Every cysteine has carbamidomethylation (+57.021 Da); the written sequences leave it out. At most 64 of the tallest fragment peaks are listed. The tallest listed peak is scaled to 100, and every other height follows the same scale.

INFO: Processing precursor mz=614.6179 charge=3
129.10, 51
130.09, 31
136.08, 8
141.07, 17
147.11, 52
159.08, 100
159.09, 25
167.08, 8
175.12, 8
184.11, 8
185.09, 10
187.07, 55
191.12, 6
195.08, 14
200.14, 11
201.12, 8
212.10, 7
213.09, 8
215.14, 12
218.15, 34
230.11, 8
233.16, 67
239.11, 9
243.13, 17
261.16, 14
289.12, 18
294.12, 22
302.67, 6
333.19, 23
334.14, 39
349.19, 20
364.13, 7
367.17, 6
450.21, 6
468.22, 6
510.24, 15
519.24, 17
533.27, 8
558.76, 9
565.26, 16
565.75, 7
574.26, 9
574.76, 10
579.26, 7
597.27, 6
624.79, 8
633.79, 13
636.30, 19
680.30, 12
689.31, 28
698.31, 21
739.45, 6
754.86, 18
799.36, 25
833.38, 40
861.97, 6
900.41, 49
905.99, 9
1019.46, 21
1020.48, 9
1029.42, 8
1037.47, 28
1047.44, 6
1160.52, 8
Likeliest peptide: DAFIETQHTYASEMAK
Confidence: confident, 99%
Chemical formula: C80H120N20O28S
Theoretical neutral mass: 1840.8302 Da
Precursor error: +0.9 ppm
Intensity explained: 72%
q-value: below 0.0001
Precursor neutral mass: 1840.832 Da
Stretches of unproven order: D1-A2, T6-Q7, S12-E13
Identified fragments:
147.11	y1
218.15	y2
349.19	y3
565.26	y5
636.30	y6
799.36	y7
900.41	y8
1037.47	y9
519.24	y9^2
633.79	y11^2
698.31	y12^2
754.86	y13^2
187.07	b2
334.14	b3
129.10	y1-H2O
130.09	y1-NH3
200.14	y2-H2O
201.12	y2-NH3
1019.46	y9-H2O
510.24	y9-H2O^2
574.26	y10-H2O^2
574.76	y10-NH3^2
624.79	y11-H2O^2
689.31	y12-H2O^2
159.08	a2
212.10	internal TQ-H2O
215.14	internal IE-CO
230.11	internal TQ
233.16	internal FI-CO
239.11	internal HT
243.13	internal IE
261.16	internal FI
367.17	internal TQH
468.22	internal TQHT
136.08	imm(Y)

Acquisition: The analysed material came from Echinococcus multilocularis. Sample details: material: metacestode vesicle tissue; method: nanoLC C18, Q Exactive, data-dependent label-free. The protein sample was treated with trypsin for digestion. Fragmentation = HCD.